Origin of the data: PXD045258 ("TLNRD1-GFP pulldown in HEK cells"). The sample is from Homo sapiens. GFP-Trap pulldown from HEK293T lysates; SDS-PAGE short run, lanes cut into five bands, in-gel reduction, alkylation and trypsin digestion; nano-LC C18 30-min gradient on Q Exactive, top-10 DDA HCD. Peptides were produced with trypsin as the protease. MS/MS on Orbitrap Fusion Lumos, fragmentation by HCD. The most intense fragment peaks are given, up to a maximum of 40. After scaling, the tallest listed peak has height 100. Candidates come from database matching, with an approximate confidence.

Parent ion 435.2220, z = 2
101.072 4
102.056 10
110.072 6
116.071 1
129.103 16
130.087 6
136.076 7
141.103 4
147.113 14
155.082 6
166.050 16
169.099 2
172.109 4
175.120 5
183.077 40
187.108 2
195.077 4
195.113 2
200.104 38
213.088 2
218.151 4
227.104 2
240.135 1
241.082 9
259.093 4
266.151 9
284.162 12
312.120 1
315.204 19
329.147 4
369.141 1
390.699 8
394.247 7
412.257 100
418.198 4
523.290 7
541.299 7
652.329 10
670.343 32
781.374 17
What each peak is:
147.113 y1
218.151 y2
315.204 y3
412.257 y4
541.299 y5
670.343 y6
200.104 b2
329.147 b3
129.103 y1-H2O
130.087 y1-NH3
394.247 y4-H2O
523.290 y5-H2O
652.329 y6-H2O
781.374 y7-NH3
390.699 y7-H2O^2
183.077 b2-NH3
312.120 b3-NH3
172.109 a2
141.103 PA-CO internal
169.099 PA internal
195.113 PP internal
227.104 EP internal
241.082 EE-H2O internal
259.093 EE internal
266.151 PPA internal
101.072 immonium Q
102.056 immonium E
Peptide matches:
1) AQEEPPAK (almost certain)
PTMs: none; Theoretical neutral mass: 868.4290 Da; Precursor error: +0.5 ppm; Intensity explained: 85%; From protein: Apoptotic chromatin condensation inducer in the nucleus (ACIN1, Q9UKV3); Protein positions: 1202-1209; Species: Homo sapiens; Precursor neutral mass: 868.429 Da